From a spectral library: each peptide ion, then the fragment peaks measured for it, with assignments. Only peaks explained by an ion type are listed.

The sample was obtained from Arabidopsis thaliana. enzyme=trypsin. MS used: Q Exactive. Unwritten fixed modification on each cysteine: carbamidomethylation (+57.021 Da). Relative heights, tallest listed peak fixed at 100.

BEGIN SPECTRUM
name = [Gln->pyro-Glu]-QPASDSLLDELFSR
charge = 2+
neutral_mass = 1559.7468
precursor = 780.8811
#m/z|Relative intensity [%]|ion
879.455|100|y(7)
766.372|78|y(6)
1079.575|46|y(9)
1194.598|40|y(10)
992.546|29|y(8)
651.345|27|y(5)
522.303|25|y(4)
464.177|21|b(5)-H2O
551.211|21|b(6)-H2O
409.220|19|y(3)
482.192|17|b(5)
END SPECTRUM
Confidence: 0.99